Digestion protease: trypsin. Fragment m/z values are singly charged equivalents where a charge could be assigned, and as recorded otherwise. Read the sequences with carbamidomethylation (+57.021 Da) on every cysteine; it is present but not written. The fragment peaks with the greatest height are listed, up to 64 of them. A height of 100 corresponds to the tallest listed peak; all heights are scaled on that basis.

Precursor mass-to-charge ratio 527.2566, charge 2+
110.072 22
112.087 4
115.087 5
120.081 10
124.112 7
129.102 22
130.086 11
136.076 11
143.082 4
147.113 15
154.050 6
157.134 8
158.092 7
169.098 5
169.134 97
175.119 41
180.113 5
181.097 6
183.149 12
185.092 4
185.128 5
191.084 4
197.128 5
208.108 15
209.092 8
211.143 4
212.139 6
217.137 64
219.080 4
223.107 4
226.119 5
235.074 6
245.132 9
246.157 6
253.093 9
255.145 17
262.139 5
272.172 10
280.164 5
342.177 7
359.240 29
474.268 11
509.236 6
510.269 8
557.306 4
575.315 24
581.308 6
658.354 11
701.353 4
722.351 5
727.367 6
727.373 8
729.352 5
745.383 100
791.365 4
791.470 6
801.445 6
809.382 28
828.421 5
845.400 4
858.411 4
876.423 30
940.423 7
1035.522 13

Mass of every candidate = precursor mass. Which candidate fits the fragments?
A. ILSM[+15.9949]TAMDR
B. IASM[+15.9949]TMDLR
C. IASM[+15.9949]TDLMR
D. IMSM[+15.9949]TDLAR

Pick D, IMSM[+15.9949]TDLAR. Matches among the b and y ions: 2 for A, 3 for B, 3 for C and 9 for D.

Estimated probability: 0.99
Ions assigned:
  175.12 y1
  246.16 y2
  359.24 y3
  474.27 y4
  575.32 y5
  722.35 y6
  809.38 y7
  940.42 y8
  245.13 b2
  158.09 y1-NH3
  557.31 y5-H2O
  658.35 y6-CH4SO
  745.38 y7-CH4SO
  791.37 y7-H2O
  876.42 y8-CH4SO
  217.14 a2
  112.09 imm R-NH3